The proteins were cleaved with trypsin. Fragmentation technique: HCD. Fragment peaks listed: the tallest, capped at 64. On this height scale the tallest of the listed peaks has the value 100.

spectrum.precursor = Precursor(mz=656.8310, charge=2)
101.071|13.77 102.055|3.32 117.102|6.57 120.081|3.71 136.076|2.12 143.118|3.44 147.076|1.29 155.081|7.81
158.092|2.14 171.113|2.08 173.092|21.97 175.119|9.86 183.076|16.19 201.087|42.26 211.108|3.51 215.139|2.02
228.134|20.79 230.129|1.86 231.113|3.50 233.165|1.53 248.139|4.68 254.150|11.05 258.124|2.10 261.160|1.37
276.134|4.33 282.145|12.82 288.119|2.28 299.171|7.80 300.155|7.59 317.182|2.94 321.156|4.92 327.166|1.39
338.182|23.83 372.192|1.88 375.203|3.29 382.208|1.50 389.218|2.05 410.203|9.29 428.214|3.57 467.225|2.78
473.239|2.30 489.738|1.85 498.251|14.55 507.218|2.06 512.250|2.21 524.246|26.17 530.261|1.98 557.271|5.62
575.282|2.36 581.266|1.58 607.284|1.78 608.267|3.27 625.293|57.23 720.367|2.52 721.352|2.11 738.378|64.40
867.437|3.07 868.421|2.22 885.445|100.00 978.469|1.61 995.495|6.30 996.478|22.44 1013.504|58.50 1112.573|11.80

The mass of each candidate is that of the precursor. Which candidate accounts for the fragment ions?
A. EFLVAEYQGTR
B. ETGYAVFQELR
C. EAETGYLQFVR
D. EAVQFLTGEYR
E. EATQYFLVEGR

Candidate D.

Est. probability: 99%
Peak identities:
  101.071 immonium Q
  102.055 a1
  120.081 immonium F
  136.076 immonium Y
  143.118 int. AV-28
  158.092 y1-17
  171.113 int. AV
  173.092 a2
  175.119 y1
  183.076 b2-18
  201.087 b2
  215.139 int. LT
  228.134 int. VQ
  233.165 int. FL-28
  248.139 int. QF-28
  261.160 int. FL
  276.134 int. QF
  282.145 b3-18
  288.119 int. TGE
  299.171 int. AVQ
  300.155 b3
  321.156 y2-17
  338.182 y2
  375.203 int. VQF
  389.218 int. QFL
  410.203 b4-18
  428.214 b4
  467.225 y3
  498.251 y8-18^2
  507.218 y4-17
  524.246 y4
  557.271 b5-18
  575.282 b5
  607.284 y5-18
  608.267 y5-17
  625.293 y5
  720.367 y6-18
  721.352 y6-17
  738.378 y6
  867.437 y7-18
  868.421 y7-17
  885.445 y7
  995.495 y8-18
  996.478 y8-17
  1013.504 y8
  1112.573 y9